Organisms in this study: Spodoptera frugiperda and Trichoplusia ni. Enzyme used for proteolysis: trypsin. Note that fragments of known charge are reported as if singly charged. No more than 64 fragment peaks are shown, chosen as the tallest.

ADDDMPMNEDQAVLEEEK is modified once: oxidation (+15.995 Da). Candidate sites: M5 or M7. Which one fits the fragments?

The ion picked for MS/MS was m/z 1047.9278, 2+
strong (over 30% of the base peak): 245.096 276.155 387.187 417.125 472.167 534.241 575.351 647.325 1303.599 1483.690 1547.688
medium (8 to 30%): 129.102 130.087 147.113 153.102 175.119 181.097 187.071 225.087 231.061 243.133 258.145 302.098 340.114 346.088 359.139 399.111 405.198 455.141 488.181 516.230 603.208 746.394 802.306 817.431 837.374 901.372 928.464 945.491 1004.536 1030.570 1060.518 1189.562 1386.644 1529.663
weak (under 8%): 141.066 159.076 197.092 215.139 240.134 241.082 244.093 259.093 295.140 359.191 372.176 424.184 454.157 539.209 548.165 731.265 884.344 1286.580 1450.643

When tested against b5 at 548.165, y12 at 1450.643 and y13 at 1547.688, the placement at M7 holds and the placement at M5 does not. The site is M7, that is, ADDDMPM(+15.99)NEDQAVLEEEK.

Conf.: secure, 99%
Peak identities: 129.10 is y1-18 | 130.09 is y1-17 | 147.11 is y1 | 159.08 is a2 | 187.07 is b2 | 215.14 is internal-LE-28 | 231.06 is internal-DD | 241.08 is internal-EE-18 | 243.13 is internal-LE | 244.09 is internal-NE | 245.10 is internal-PM(+15.99) | 258.15 is y2-18 | 259.09 is internal-EE | 276.16 is y2 | 302.10 is b3 | 346.09 is internal-DDD | 359.14 is internal-PM(+15.99)N | 372.18 is internal-LEE | 387.19 is y3-18 | 399.11 is b4-18 | 405.20 is y3 | 417.13 is b4 | 488.18 is internal-PM(+15.99)NE | 516.23 is y4-18 | 534.24 is y4 | 548.17 is b5 | 603.21 is internal-PM(+15.99)NED | 647.33 is y5 | 731.27 is internal-PM(+15.99)NEDQ | 746.39 is y6 | 817.43 is y7 | 928.46 is y8-17 | 945.49 is y8 | 1060.52 is y9 | 1189.56 is y10 | 1286.58 is y11-17 | 1303.60 is y11 | 1386.64 is y12-64 | 1450.64 is y12 | 1483.69 is y13-64 | 1547.69 is y13